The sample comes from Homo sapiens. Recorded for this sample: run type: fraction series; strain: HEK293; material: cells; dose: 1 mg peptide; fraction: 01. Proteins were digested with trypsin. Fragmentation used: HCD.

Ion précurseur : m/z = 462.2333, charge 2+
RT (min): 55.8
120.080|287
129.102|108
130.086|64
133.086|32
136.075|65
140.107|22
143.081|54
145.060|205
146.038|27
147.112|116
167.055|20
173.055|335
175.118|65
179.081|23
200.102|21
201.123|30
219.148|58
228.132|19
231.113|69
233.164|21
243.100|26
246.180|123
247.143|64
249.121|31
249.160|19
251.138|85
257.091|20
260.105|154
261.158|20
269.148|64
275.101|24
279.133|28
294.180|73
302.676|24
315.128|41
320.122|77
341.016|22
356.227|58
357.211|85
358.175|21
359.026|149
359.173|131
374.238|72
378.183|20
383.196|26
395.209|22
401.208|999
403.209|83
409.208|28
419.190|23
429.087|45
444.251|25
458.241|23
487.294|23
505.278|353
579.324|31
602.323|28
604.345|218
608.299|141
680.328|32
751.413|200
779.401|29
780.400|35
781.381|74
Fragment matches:
m/z 147.112: y1 +K
m/z 246.180: y2 +V
m/z 374.238: y3 +Q
m/z 505.278: y4 +M
m/z 604.345: y5 +V
m/z 302.676: y5²⁺
m/z 751.413: y6 +F
m/z 173.055: b1 +[Carbamyl]-E
m/z 320.122: b2 +F
m/z 419.190: b3 +V
m/z 129.102: y1-H2O
m/z 130.086: y1-NH3
m/z 356.227: y3-H2O
m/z 357.211: y3-NH3
m/z 145.060: a1
m/z 359.173: internal VMQ
m/z 378.183: internal FVM
m/z 458.241: internal VMQV
m/z 120.080: F immonium
Possible sequences:
1) [Carbamyl]-EFVMQVK | confident, 99%
Modifications: carbamylation on the N-terminus
Mass error: -6.7 ppm
Residues the ladder does not order: none